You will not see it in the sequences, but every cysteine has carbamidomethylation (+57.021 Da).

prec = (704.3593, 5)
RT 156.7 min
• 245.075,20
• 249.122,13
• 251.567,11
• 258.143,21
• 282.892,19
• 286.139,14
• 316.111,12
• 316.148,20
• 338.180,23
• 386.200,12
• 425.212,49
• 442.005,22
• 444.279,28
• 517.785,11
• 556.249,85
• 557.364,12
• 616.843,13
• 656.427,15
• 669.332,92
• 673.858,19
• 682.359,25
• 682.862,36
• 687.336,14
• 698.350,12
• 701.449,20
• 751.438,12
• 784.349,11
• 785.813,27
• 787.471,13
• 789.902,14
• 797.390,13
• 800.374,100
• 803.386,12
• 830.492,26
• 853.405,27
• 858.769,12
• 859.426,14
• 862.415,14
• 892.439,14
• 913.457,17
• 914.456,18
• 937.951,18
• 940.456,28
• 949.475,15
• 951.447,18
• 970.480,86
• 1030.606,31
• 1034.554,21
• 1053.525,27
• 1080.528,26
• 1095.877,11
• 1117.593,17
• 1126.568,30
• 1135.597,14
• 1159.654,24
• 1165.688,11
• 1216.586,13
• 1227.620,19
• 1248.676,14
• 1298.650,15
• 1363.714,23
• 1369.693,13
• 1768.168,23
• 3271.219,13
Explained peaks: 338.180 is y2; 425.212 is y3; 556.249 is y4; 669.332 is y5; 800.374 is y6; 913.457 is y7; 970.480 is y8; 1126.568 is y10; 1227.620 is y11; 1298.650 is y12; 1369.693 is y13; 1034.554 is b10; 517.785 is b10^2+; 1135.597 is b11; 1248.676 is b12; 1363.714 is b13; 682.359 is b13^2+; 862.415 is y18-17^2+; 1117.593 is b11-18; 1216.586 is b26-17^2+; 245.075 is int. DE; 258.143 is int. AVS; 316.111 is int. DEA; 316.148 is int. VSE; 682.862 is b13^2+ isotope; 914.456 is y7 isotope
Suggested sequence: LAVSEVVHQATLDVDEAGATAAAATGVGIMLMSYR - probable
PTMs: none
Elemental formula: C151H249N41O51S2
Precursor error: +0.2 ppm
Share of listed intensity explained: 55%
Bonds covered: 15 of 34
Protein match: Thyroxine-binding globulin (LOC115581111, A0A671VW10)
Position in protein: 345-379

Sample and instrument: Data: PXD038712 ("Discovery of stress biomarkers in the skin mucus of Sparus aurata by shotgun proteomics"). Organism(s): Sparus aurata. Peptides were generated by digestion with trypsin. The measurements were made on Q Exactive.